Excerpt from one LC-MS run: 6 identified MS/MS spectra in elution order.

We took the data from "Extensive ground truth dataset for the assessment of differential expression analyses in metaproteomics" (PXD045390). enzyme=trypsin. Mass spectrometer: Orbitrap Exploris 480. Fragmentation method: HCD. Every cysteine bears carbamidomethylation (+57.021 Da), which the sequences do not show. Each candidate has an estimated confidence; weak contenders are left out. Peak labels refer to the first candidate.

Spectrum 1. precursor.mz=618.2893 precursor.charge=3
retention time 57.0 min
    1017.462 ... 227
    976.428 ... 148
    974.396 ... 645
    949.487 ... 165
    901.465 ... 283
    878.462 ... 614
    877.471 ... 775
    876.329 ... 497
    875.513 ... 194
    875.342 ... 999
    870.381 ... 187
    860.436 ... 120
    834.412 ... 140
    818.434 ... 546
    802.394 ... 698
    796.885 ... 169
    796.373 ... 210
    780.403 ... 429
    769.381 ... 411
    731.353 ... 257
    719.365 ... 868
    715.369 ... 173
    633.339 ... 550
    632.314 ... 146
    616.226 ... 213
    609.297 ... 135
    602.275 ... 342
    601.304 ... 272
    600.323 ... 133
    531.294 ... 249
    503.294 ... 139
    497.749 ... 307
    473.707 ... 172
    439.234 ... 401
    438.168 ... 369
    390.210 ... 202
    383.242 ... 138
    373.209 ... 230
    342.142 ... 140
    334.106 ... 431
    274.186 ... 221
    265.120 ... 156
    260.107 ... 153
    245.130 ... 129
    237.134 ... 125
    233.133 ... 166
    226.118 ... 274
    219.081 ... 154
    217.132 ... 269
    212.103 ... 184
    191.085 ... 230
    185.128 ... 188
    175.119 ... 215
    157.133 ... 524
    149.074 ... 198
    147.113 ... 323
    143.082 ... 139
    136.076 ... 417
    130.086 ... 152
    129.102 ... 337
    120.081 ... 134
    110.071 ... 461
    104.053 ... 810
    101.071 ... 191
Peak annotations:
101.071,Q immonium
104.053,M immonium
110.071,H immonium
120.081,F immonium
129.102,y1-18
130.086,y1-17
136.076,Y immonium
147.113,y1
260.107,b2
383.242,y3
438.168,b7^2
439.234,y7^2
633.339,y5
731.353,internal-PFSYHV
780.403,y6
796.373,y13^2
860.436,y7-17
875.342,b7
877.471,y7
974.396,b8
Proposed peptide: MQNDRDDVPFSYHVK via the M+2 peak 0.99
Matched intensity: 40%

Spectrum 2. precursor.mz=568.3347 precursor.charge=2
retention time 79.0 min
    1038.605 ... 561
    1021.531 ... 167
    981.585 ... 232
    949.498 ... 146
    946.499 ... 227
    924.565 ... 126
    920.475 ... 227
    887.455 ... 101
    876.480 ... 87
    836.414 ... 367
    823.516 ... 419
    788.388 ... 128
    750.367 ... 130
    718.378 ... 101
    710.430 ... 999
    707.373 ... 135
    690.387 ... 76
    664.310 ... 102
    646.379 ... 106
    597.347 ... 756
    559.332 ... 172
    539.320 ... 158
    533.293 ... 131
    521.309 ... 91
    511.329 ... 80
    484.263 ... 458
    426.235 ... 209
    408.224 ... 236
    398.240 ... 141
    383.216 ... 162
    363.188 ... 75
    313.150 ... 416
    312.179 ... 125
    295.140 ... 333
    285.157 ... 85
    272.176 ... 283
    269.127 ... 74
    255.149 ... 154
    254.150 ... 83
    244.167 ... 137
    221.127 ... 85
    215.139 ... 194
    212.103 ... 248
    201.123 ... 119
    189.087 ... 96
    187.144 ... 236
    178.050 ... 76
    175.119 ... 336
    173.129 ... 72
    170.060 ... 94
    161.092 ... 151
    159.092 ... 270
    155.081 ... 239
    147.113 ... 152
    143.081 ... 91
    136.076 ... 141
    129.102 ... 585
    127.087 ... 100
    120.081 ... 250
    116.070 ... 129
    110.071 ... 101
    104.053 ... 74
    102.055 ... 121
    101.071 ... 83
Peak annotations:
110.071,H immonium
127.087,a2
155.081,b2
175.119,y1
187.144,internal-TI-28
212.103,b3
215.139,internal-TI
285.157,a4
295.140,b4-18
312.179,y2
313.150,b4
383.216,y3
398.240,a5
408.224,b5-18
426.235,b5
484.263,y4
521.309,b6-18
539.320,b6
559.332,precursor-18^2
597.347,y5
710.430,y6
823.516,y7
924.565,y8
981.585,y9
1038.605,y10
Proposed peptide: PGGTILLTAHR 0.99
Matched intensity: 56%

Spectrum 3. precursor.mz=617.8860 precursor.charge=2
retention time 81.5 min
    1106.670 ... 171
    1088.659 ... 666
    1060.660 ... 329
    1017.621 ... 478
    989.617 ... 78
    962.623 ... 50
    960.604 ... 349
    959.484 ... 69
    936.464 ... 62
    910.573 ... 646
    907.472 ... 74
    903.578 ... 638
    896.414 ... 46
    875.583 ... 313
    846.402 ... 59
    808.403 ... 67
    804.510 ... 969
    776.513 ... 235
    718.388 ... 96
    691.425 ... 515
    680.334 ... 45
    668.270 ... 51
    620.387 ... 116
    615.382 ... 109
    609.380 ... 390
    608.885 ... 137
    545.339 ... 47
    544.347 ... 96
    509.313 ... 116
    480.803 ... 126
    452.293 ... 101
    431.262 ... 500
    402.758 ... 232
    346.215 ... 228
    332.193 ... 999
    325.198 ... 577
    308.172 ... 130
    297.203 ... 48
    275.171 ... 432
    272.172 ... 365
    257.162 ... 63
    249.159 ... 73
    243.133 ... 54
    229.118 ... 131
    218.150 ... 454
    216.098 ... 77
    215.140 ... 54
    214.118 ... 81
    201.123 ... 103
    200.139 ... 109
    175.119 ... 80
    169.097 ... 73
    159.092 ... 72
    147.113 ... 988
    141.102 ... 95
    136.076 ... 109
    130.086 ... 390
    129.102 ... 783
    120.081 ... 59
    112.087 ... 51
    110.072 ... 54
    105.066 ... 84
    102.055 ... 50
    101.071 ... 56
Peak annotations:
112.087,R-17 immonium
129.102,y1-18
130.086,y1-17
141.102,a2
147.113,y1
169.097,b2
200.139,y2-18
201.123,y2-17
214.118,internal-VGG
218.150,y2
257.162,y3-18
275.171,y3
297.203,a3
308.172,b3-17
325.198,b3
332.193,y4
346.215,b7^2
402.758,b8^2
431.262,y5
452.293,b9^2
480.803,b10^2
509.313,b11^2
544.347,y6
608.885,precursor-18^2
615.382,y7
620.387,b6
691.425,b7
776.513,a8
804.510,b8
875.583,a9
903.578,b9
910.573,y10
960.604,b10
1017.621,b11
1060.660,a12
1088.659,b12
Proposed peptide: PARPVVAIVGGAK 0.99
Matched intensity: 82%

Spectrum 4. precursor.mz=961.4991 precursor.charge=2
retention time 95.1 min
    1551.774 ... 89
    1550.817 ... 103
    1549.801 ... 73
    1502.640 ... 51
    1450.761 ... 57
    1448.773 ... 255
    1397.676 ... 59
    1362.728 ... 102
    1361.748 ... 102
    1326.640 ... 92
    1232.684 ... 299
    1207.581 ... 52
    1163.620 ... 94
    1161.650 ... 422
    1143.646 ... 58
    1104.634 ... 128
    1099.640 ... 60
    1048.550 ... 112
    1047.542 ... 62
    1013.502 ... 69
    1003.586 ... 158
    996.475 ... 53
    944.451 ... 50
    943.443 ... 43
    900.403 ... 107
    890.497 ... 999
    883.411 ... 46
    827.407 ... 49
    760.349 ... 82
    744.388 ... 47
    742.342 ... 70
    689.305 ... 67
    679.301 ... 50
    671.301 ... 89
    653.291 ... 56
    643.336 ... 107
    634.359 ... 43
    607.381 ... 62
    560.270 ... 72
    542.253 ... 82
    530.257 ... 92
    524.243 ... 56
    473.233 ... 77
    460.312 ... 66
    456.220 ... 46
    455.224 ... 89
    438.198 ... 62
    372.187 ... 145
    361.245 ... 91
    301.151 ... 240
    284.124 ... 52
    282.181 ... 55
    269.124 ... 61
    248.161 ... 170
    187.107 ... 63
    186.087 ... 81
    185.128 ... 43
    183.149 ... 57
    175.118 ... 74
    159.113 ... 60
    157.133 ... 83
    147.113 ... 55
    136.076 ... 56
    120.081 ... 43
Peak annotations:
120.081,F immonium
147.113,y1
159.113,a2
186.087,internal-NA
187.107,b2
248.161,y2
284.124,b3-17
301.151,b3
361.245,y3
372.187,b4
455.224,b5-18
460.312,y4
473.233,b5
530.257,internal-PGEFV
542.253,b6-18
560.270,b6
607.381,y5
671.301,b7-18
689.305,b7
742.342,b8-18
760.349,b8
890.497,y8
900.403,b10-18
1003.586,y9
1013.502,b11-18
1104.634,y10
1143.646,y11-18
1161.650,y11
1232.684,y12
1361.748,y13
1448.773,y14
1549.801,y15
1550.817,y15 M+1
Proposed peptide: SVNATSEAGTIPGEFVITK via the M+1 peak 0.99
Matched intensity: 70%

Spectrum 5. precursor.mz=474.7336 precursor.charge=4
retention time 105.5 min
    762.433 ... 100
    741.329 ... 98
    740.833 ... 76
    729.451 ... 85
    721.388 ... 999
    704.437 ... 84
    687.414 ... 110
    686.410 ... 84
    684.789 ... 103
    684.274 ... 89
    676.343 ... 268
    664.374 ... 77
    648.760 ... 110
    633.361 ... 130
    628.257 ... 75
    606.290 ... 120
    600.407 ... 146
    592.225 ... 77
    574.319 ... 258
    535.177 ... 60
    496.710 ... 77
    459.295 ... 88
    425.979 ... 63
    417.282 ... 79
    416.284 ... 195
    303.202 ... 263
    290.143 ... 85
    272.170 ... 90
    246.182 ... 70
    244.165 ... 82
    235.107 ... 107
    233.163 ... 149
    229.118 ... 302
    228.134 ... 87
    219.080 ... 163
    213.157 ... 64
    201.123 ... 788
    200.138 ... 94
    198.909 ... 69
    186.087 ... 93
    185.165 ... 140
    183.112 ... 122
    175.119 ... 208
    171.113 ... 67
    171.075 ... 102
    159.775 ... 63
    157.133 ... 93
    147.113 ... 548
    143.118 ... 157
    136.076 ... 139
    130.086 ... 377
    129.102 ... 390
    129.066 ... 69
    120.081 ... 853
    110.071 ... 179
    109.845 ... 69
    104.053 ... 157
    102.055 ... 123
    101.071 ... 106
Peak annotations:
102.055,E immonium
110.071,H immonium
120.081,F immonium
129.102,y1-18
130.086,y1-17
147.113,y1
200.138,a2
228.134,b2
246.182,y2
303.202,y3
416.284,y4
600.407,y6
648.760,b11^2
684.274,b12^2
729.451,y7
Proposed peptide: INSENSLSHFEALLGVK + a calcium ion in place of two protons (+37.947 Da) (site open) 0.90

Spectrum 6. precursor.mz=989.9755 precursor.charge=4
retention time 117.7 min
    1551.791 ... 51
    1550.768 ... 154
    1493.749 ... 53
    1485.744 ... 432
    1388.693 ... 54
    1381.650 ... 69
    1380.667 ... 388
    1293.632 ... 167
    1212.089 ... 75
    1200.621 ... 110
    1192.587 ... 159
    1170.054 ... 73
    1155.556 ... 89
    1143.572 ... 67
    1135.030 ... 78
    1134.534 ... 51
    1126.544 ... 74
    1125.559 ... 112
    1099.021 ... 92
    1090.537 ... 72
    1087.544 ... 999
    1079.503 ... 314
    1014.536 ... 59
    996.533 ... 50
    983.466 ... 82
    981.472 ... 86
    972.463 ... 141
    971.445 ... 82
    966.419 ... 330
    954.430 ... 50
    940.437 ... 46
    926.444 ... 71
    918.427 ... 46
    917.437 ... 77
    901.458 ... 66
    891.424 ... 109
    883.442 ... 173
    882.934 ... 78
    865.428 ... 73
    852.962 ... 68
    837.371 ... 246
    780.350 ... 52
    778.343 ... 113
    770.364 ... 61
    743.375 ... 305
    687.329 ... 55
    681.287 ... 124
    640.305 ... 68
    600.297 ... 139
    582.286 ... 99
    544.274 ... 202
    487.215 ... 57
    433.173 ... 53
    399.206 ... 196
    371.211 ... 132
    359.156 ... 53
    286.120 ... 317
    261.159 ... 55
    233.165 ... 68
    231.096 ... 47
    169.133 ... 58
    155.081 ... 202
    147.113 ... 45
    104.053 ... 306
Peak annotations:
104.053,M immonium
147.113,y1
155.081,internal-PG
231.096,internal-TE
233.165,a2
261.159,b2
286.120,internal-MPG
399.206,internal-PGML
433.173,internal-SMVD
544.274,y9^2
640.305,internal-PQNSNV
743.375,y13^2
778.343,y6
882.934,b17^2
883.442,b17^2 M+1
891.424,y7
917.437,b18-18^2
926.444,b18^2
940.437,b9
1087.544,y9
1099.021,b21^2
1125.559,b11
1134.534,b22^2
1135.030,b22^2 M+1
1170.054,b23^2
1200.621,y10
1388.693,y12
1485.744,y13
Proposed peptide: LFSGASTEFGKPQNSNVSMVDAAMPGMLPVINEECVK via the M+2 peak 0.90
Matched intensity: 53%